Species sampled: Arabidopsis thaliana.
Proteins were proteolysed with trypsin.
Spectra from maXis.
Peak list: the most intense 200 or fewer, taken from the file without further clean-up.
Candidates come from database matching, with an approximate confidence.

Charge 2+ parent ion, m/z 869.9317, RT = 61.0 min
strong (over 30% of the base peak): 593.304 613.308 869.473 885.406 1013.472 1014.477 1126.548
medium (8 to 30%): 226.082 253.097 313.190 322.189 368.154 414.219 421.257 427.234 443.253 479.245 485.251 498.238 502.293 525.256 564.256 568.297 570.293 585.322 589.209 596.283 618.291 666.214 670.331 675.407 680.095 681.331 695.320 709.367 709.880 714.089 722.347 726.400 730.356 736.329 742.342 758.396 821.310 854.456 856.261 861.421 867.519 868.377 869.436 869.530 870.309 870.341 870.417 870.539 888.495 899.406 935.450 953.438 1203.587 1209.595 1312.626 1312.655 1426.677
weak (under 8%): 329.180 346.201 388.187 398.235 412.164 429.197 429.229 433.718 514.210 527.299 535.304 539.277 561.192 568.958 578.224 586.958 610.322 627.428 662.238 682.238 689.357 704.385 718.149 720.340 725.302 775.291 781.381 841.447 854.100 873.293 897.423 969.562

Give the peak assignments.
b3 313.190
y2 322.189
y3 421.257
b4 427.234
y8-H2O++ 498.238
y5 593.304
b5-NH3 596.283
b5 613.308
b6-NH3 709.367
y6 722.347
b6 726.400
b7 854.456
parent-NH3++ 861.421
y7 885.406
y8 1013.472
y8 M+1 1014.477
y9 1126.548
b10 1203.587
y10 1312.626
y11 1426.677

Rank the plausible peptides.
{"AIQNWIQYEGDVFR": "99%"}

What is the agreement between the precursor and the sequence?
m/z calculated: 869.9310. Resulting error: +0.8 ppm.

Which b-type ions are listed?
b3, b4, b5, b6, b7 and b10.